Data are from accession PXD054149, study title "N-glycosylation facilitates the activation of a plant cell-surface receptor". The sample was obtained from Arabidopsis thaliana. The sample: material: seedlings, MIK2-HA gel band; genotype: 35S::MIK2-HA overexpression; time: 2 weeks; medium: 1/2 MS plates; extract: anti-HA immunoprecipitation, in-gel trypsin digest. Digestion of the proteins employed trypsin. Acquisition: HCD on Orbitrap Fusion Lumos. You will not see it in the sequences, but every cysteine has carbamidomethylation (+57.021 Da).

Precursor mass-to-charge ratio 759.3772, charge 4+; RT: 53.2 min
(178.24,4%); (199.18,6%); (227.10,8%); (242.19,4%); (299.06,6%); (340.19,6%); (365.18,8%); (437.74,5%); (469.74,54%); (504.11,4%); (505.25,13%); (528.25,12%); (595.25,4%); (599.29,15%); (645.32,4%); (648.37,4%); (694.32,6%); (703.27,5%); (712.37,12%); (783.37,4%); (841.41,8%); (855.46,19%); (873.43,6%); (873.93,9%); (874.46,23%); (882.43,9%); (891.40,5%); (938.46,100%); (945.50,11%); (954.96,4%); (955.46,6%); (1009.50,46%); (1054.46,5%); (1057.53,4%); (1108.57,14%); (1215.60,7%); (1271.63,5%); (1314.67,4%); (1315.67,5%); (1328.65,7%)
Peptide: LLKPDSSNW[Oxidation]SAVAGTYGYVAPELAYAM[Oxidation]K [0.85]
Modified residues: oxidation on W9 and oxidation on M27; Elemental formula: C138H208N32O43S; Bonds covered: 14 of 27
Peaks accounted for:
(178.24,4%) = ?; (199.18,6%) = a2; (227.10,8%) = internal PE; (242.19,4%) = internal LK; (299.06,6%) = ?; (340.19,6%) = internal PEL; (365.18,8%) = y3; (437.74,5%) = y8-CH4SO++; (469.74,54%) = y8++; (504.11,4%) = ?; (505.25,13%) = y9++; (528.25,12%) = y4; (595.25,4%) = ?; (599.29,15%) = y5; (645.32,4%) = internal PELAYA; (648.37,4%) = y6-CH4SO; (694.32,6%) = ?; (703.27,5%) = internal PDSSNW[Oxidation]; (712.37,12%) = y6; (783.37,4%) = ?; (841.41,8%) = y7; (855.46,19%) = b8; (873.43,6%) = b17-H2O++; (873.93,9%) = b17-H2O++ isotope; (874.46,23%) = y8-CH4SO; (882.43,9%) = b17++; (891.40,5%) = ?; (938.46,100%) = y8; (945.50,11%) = y9-CH4SO; (954.96,4%) = b18-H2O++; (955.46,6%) = b18-NH3++; (1009.50,46%) = y9; (1054.46,5%) = ?; (1057.53,4%) = b9; (1108.57,14%) = y10; (1215.60,7%) = b11; (1271.63,5%) = y11; (1314.67,4%) = b12; (1315.67,5%) = b12 isotope; (1328.65,7%) = y12